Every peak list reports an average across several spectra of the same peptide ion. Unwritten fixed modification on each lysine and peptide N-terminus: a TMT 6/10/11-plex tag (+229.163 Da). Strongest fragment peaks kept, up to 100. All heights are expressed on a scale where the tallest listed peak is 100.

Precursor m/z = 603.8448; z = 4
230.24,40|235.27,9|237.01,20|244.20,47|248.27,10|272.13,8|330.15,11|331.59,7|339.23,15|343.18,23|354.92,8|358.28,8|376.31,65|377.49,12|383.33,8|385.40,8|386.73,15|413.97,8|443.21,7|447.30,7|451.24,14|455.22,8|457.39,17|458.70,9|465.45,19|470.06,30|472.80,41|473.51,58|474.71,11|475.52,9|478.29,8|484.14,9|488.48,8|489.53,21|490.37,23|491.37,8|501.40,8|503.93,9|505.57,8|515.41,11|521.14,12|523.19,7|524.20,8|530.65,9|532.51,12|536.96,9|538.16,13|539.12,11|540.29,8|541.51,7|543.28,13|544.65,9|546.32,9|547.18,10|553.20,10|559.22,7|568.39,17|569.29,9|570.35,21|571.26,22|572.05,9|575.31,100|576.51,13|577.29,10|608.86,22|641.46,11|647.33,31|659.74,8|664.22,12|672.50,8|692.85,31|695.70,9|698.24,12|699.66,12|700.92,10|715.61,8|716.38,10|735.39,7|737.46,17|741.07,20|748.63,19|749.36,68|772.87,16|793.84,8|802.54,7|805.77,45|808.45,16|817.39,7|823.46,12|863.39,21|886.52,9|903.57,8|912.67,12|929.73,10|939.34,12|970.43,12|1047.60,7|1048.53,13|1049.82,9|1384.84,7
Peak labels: y1 376.31 | y2 473.51 | y5 802.54 | y8^2+ 543.28 | y9^2+ 608.86 | y11^2+ 737.46 | y12^2+ 793.84 | b2 457.39 | b5^2+ 413.97 | b10 1384.84 | b10^2+ 692.85 | b11^2+ 749.36 | b12^2+ 805.77 | y1-H2O 358.28 | b5-H2O 808.45 | b3 or y3-H2O 570.35 | y1 M+1 377.49 | y2 M+1 474.71
Candidate sequences:
- NILQQLQEMGIIDVDPK | 99%
Modifications: only the fixed ones
Elemental formula: C101[13C]8H184N24[15N]2O32S
Theoretical neutral mass: 2411.3500 Da
Cleavages seen: 10 of 16
Order not fixed by the main ion series: N1-I2, L3-Q5, Q7-E8, D13-D15

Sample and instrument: The origin of the sample is Zea mays. How were the ions fragmented? By CID. Fragment tolerance: 0.5 m/z.